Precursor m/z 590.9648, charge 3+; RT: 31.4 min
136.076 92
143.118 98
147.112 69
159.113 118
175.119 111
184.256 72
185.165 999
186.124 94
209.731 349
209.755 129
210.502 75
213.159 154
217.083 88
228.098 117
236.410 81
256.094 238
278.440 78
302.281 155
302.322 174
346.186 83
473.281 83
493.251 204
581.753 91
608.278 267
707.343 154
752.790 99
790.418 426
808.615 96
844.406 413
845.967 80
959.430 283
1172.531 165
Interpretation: VIDTGINVDHVDFNGR, probability 99%
Theoretical neutral mass: 1769.8697 Da
Explained intensity: 51%
Bond coverage: 9 of 15
Protein match: Serine protease (G6F51_007963, A0A9P6Y836)
Residues: 174-189
Observed mass: 1769.873 Da
Cleavage: one end was not made by the enzyme
Residues whose order the peaks leave open: V1-I2, D3-I6, N7-V8, N14-G15
Assignments:
y1 175.119
a2 185.165
b2 213.159
int DT 217.083
y3 346.186
y4 493.251
y5 608.278
y6 707.343
y7 844.406
y8 959.430
y10 1172.531

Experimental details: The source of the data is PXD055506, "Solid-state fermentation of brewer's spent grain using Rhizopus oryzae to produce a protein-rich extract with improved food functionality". Species in the dataset: Hordeum vulgare and Rhizopus arrhizus. Sample conditions: treatment: solid-state fermentation with Rhizopus oryzae; material: brewer's spent grain. The digesting enzyme was trypsin. Spectra were acquired by HCD fragmentation; the instrument was Q Exactive HF.